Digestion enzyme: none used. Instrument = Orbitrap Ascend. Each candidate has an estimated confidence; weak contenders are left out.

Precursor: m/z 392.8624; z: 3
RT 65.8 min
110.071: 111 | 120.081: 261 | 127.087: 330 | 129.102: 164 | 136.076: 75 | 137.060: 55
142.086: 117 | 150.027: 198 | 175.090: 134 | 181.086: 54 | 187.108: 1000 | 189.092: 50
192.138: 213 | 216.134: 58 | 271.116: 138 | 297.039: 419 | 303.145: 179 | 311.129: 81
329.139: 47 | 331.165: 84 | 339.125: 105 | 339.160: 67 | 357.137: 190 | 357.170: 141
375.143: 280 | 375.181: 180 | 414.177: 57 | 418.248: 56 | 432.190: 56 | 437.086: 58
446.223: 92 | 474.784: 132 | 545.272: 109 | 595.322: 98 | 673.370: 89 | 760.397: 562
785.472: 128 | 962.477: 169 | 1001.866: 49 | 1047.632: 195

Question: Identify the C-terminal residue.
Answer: F, phenylalanine.

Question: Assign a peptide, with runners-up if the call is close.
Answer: DVAMSKIEHF
P(correct): 99%

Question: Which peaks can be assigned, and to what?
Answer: Imm-H 110.071, Imm-F 120.081, a2 187.108, internal SK 216.134, y2 303.145, y3-H2O 414.177, y3 432.190, y7^2+ 446.223, y4 545.272, y5 673.370, y6 760.397, y8 962.477

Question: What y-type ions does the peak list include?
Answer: y2, y3, y4, y5, y6, y7 and y8.

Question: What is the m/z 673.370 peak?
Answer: That's y5 at m/z 673.370, in other words the last 5 residues (KIEHF), charge 1+.

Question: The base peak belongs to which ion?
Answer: m/z: 187.108 | Ion: a2 | Description: the first 2 residues (DV), charge 1+, minus CO

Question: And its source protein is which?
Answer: AP-1 complex subunit mu-2 (AP1M2, Q9Y6Q5), residues 24 to 33.